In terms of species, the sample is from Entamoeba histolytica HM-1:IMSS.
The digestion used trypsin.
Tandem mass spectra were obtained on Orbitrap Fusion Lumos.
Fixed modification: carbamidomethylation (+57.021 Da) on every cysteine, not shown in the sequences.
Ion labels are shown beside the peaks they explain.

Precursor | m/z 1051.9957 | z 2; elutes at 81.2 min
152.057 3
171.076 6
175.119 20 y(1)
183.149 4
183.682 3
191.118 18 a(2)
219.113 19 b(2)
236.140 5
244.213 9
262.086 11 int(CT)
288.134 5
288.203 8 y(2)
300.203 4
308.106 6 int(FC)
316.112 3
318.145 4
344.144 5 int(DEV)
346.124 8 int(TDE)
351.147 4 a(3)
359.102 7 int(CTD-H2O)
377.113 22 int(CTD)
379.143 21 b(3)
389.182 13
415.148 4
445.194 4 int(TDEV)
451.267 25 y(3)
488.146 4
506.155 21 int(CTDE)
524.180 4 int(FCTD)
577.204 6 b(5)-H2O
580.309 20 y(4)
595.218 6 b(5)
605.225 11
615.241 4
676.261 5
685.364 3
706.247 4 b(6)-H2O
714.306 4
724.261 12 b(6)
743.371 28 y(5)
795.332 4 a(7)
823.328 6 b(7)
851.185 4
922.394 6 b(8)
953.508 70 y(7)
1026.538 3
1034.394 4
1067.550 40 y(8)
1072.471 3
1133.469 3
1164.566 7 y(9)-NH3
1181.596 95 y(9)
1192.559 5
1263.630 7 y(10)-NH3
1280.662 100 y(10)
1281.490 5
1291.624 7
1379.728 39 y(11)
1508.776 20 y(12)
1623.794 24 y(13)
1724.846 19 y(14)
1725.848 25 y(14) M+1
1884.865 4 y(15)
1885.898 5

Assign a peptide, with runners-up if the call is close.
AFCTDEVVNNPIYEYLR (0.99)

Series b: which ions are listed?
b2, b3, b5, b6, b7 and b8.

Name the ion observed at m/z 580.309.
At m/z 580.309: y(4), corresponding to the last 4 residues (EYLR), charge 1+.

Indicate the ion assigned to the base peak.
The ion observed at m/z 1280.662 is y(10). It represents the last 10 residues (VNNPIYEYLR), charge 1+.

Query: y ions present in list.
y1, y2, y3, y4, y5, y7, y8, y9, y10, y11, y12, y13, y14 and y15.